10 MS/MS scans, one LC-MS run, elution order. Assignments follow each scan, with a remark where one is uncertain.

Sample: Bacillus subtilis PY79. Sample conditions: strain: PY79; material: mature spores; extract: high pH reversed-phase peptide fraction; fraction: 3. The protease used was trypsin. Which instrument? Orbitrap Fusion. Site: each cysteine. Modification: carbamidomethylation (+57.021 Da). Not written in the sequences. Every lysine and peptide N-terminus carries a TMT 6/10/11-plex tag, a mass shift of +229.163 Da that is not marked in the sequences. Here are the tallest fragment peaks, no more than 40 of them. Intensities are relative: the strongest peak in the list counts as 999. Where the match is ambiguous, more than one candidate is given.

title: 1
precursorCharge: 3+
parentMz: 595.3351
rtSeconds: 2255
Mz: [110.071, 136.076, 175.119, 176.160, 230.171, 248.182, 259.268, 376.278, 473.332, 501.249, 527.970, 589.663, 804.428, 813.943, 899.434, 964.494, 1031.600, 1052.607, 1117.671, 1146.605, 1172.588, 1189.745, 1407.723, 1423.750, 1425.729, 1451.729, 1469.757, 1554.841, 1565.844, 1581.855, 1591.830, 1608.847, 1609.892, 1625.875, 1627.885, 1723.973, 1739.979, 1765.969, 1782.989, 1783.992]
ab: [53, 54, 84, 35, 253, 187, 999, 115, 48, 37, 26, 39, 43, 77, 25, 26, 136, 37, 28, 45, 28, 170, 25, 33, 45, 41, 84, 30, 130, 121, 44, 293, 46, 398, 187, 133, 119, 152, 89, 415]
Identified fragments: no assignments
Proposed peptide: none found

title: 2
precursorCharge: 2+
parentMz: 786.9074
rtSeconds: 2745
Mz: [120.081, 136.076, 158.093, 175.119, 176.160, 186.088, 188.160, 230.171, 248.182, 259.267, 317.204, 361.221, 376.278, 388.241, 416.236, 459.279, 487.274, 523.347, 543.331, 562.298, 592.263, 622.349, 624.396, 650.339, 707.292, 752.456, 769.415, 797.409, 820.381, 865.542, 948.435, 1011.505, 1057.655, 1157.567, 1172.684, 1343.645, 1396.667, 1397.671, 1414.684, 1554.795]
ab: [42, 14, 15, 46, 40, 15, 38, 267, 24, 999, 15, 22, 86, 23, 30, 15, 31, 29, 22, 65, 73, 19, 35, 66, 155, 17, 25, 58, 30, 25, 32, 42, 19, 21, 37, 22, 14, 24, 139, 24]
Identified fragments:
* 376.278 = y1+ +K
* 523.347 = y2+ +F
* 624.396 = y3+ +T
* 752.456 = y4+ +Q
* 865.542 = y5+ +I
* 317.204 = b1+ +S
* 592.263 = b3+ +CD
* 707.292 = b4+ +D
* 820.381 = b5+ +I
* 948.435 = b6+ +Q
* 120.081 = F immonium
* 230.171 = intact tag
Proposed peptide: SCDDIQTFK as its M+1 isotope, 99%
Mods: only the fixed ones
Elemental formula: C62[13C]8H112N14[15N]2O22S
From protein: Glutamine synthetase (glnA, P12425)

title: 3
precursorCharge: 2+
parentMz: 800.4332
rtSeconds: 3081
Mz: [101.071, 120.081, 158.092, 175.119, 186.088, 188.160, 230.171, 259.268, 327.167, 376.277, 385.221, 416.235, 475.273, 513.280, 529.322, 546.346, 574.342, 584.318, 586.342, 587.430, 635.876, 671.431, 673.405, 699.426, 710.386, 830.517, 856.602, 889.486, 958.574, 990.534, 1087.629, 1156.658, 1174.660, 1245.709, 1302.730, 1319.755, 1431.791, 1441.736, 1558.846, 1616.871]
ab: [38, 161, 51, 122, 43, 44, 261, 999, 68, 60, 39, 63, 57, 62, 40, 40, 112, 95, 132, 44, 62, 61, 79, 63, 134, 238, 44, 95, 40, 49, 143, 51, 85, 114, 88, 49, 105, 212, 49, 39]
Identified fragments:
* 175.119 = y1+ +R
* 710.386 = y6+
* 475.273 = b3+ +GTS
* 574.342 = b4+ +V
* 673.405 = b5+ +V
* 889.486 = b7+ +TD
* 990.534 = b8+ +T
* 158.092 = y1-NH3+
* 546.346 = a4+
* 230.171 = intact tag
Proposed peptide: GTSVVTDTIYSAR as its M+1 isotope, 99%
Mods: only the fixed ones
Elemental formula: C66[13C]4H116N17[15N]O24
From protein: UDP-N-acetylglucosamine 1-carboxyvinyltransferase 2 (murAB, P19670)

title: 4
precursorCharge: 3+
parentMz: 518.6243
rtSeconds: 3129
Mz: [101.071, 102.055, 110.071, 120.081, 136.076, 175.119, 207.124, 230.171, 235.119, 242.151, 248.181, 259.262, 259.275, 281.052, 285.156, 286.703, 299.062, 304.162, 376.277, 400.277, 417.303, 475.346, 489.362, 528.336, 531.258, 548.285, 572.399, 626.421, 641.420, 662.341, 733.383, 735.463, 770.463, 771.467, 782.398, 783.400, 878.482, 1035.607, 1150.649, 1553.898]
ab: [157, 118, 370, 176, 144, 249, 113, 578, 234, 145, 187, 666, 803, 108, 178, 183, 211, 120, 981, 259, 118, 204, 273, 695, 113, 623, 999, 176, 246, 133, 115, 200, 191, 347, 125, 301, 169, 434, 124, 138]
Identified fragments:
* 175.119 = y1+ +R
* 304.162 = y2+ +E
* 548.285 = y4+ +PF
* 782.398 = y6+ +PH
* 400.277 = b2+ +GI
* 528.336 = b3+ +Q
* 641.420 = b4+ +L
* 770.463 = b5+ +E
* 531.258 = y4-NH3+
* 101.071 = Q immonium
* 102.055 = E immonium
* 110.071 = H immonium
* 120.081 = F immonium
* 230.171 = intact tag
* 771.467 = b5+ isotope
* 783.400 = y6+ isotope
Proposed peptide: GIQLEPHPFER as its M+2 isotope, 99%
Mods: only the fixed ones
Elemental formula: C68[13C]4H111N18[15N]O19
From protein: Surfactin synthase subunit 1 (srfAA, P27206)

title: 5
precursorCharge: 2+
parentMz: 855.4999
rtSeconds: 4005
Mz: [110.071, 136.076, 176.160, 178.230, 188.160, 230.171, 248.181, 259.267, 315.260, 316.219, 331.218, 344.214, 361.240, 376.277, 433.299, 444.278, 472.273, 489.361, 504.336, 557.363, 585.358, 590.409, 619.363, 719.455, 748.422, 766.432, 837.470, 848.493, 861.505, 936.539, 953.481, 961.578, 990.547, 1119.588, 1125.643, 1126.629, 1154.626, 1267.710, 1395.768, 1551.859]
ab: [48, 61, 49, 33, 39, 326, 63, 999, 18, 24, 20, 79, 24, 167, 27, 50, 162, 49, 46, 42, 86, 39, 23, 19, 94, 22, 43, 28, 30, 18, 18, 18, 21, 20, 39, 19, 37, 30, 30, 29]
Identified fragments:
* 376.277 = y1+ +K
* 489.361 = y2+ +L
* 590.409 = y3+ +T
* 719.455 = y4+ +E
* 848.493 = y5+ +E
* 961.578 = y6+ +I
* 619.363 = y8++ +IY
* 344.214 = b1+ +N
* 472.273 = b2+ +Q
* 585.358 = b3+ +I
* 748.422 = b4+ +Y
* 861.505 = b5+ +I
* 990.547 = b6+ +E
* 1119.588 = b7+ +E
* 316.219 = a1+
* 444.278 = a2+
* 557.363 = a3+
* 136.076 = Y immonium
* 230.171 = intact tag
Proposed peptide: NQIYIEETLK as its M+1 isotope, 99%
Mods: only the fixed ones
Elemental formula: C72[13C]8H131N15[15N]2O23

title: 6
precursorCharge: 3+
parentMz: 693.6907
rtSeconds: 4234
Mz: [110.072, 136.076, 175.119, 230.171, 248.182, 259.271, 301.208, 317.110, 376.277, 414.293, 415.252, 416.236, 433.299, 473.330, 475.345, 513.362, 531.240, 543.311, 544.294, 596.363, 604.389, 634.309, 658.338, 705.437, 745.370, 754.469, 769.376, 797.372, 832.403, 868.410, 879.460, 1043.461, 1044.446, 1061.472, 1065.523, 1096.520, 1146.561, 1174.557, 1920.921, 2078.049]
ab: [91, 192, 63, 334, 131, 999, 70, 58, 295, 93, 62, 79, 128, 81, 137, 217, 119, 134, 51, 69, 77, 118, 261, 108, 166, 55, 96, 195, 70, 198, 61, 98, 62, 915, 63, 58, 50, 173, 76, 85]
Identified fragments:
* 376.277 = y1+ +K
* 475.345 = y2+ +V
* 604.389 = y3+ +E
* 705.437 = y4+ +T
* 634.309 = b4+
* 797.372 = b5+ +Y
* 868.410 = b6+ +A
* 1096.520 = b8+ +LD
* 769.376 = a5+
* 2078.049 = parent+
* 136.076 = Y immonium
* 230.171 = intact tag
Proposed peptide: EMGSYALDNYTEVK as its M+1 isotope, 98%
Mods: only the fixed ones
Elemental formula: C86[13C]8H146N18[15N]2O30S
From protein: Putative aldehyde dehydrogenase DhaS (dhaS, O34660)

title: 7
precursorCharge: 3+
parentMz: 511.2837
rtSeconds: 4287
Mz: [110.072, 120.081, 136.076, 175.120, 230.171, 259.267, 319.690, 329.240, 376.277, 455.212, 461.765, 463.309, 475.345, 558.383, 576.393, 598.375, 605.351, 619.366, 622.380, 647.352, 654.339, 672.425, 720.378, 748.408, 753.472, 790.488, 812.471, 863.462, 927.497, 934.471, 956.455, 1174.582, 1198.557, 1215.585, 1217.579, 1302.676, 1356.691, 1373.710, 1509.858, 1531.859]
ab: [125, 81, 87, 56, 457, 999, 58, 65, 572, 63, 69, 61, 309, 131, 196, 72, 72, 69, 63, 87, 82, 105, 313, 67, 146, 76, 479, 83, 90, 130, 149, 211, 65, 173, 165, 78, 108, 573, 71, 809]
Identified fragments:
* 376.277 = y1+ +K
* 463.309 = y2+ +S
* 576.393 = y3+ +L
* 812.471 = y5+ +VD[+21.9819]
* 927.497 = y6+ +D
* 605.351 = b3+ +FVE
* 720.378 = b4+ +D
* 956.455 = b6+ +VD[+21.9819]
* 558.383 = y3-H2O+
* 120.081 = F immonium
* 230.171 = intact tag
Proposed peptide: FVEDVDLSK, carrying a sodium ion in place of a proton (+21.982 Da) at an undetermined site, 90%
From protein: Glycine betaine transport ATP-binding protein OpuAA (opuAA, P46920)

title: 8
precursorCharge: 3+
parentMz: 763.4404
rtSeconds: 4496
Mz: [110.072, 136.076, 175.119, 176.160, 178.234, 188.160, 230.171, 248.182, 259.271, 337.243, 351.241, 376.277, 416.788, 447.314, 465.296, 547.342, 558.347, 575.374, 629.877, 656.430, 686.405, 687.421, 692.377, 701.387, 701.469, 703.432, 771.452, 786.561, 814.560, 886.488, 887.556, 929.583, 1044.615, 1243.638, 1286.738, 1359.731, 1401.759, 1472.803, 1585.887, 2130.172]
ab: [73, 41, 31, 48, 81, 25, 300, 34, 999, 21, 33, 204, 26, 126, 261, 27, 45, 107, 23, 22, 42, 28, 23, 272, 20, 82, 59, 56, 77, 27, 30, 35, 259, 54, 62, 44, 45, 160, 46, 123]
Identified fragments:
* 376.277 = y1+ +K
* 447.314 = y2+ +A
* 575.374 = y3+ +Q
* 703.432 = y4+ +Q
* 887.556 = y6+ +AL
* 1359.731 = y10+
* 701.469 = b2+ +NK
* 351.241 = b2++
* 814.560 = b3+ +L
* 929.583 = b4+ +N[+0.9840]
* 465.296 = b4++
* 1044.615 = b5+ +D
* 1286.738 = b7+ +LE
* 1401.759 = b8+ +D
* 701.387 = b8++
* 1472.803 = b9+ +A
* 1585.887 = b10+ +L
* 558.347 = y3-NH3+
* 686.405 = y4-NH3+
* 692.377 = b8-H2O++
* 786.561 = a3+
* 230.171 = intact tag
Proposed peptide: NKLN[+0.9840]DLEDALQQAK, 99%
Mods: deamidation on N4
Elemental formula: C91[13C]12H173N22[15N]3O32
Precursor error: +0.1 ppm
From protein: Keratin, type II cytoskeletal 1 (KRT1, P04264)

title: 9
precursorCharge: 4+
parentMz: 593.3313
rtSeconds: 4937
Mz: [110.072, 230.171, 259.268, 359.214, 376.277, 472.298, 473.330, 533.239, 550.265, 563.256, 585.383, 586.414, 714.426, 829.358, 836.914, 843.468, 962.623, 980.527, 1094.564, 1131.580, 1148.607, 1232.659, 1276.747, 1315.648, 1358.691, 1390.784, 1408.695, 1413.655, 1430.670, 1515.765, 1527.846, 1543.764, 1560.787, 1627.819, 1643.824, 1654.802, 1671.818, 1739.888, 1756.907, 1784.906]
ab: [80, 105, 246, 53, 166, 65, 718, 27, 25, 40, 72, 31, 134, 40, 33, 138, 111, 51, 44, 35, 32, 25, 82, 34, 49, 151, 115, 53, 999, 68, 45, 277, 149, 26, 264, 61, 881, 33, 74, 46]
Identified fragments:
* 376.277 = y1+ +K
* 473.330 = y2+ +P
* 586.414 = y3+ +I
* 1276.747 = y9+
* 1390.784 = y10+ +N
* 1527.846 = y11+ +H
* 359.214 = b1+ +E
* 472.298 = b2+ +L
* 585.383 = b3+ +L
* 714.426 = b4+ +E
* 843.468 = b5+ +E
* 980.527 = b6+ +H
* 1094.564 = b7+ +N
* 1430.670 = b10+ +AQD[+21.9819]
* 1543.764 = b11+ +I
* 1671.818 = b12+ +Q
* 1784.906 = b13+ +I
* 1413.655 = b10-NH3+
* 1654.802 = b12-NH3+
* 1515.765 = a11+
* 1643.824 = a12+
* 1756.907 = a13+
* 110.072 = H immonium
* 230.171 = intact tag
Proposed peptide: ELLEEHNAQDIQIIPK and a sodium ion in place of a proton (+21.982 Da), position not fixed by the fragments, 90%
From protein: Pyruvate kinase (pyk, P80885)

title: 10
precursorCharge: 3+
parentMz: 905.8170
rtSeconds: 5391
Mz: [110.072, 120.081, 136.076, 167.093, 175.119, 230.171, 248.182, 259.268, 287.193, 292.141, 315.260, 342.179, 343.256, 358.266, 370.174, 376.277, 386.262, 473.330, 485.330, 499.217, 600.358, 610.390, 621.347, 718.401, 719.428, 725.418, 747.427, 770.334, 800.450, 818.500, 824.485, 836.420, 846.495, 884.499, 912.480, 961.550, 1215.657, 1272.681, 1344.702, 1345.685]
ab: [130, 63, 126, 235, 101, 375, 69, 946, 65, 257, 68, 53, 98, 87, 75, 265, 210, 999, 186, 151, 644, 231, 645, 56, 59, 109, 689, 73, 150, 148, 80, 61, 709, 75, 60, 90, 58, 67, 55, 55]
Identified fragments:
* 376.277 = y1+ +K
* 473.330 = y2+ +P
* 610.390 = y3+ +H
* 725.418 = y4+ +D
* 824.485 = y5+ +V
* 1272.681 = y9+
* 287.193 = b1+ +G
* 386.262 = b2+ +V
* 485.330 = b3+ +V
* 600.358 = b4+ +N[+0.9840]
* 747.427 = b5+ +F
* 846.495 = b6+ +V
* 1215.657 = b11+
* 1344.702 = b12+ +E
* 358.266 = a2+
* 719.428 = a5+
* 818.500 = a6+
* 370.174 = int PGSGA
* 499.217 = int PGSGAE
* 110.072 = H immonium
* 120.081 = F immonium
* 136.076 = Y immonium
* 230.171 = intact tag
Proposed peptide: GVVN[+0.9840]FVPGSGAEVGDYLVDHPK, 99%
Mods: deamidation on N4
Elemental formula: C118[13C]8H193N27[15N]2O37
Precursor error: -1.1 ppm
From protein: 1-pyrroline-5-carboxylate dehydrogenase 2 (putC, P94391)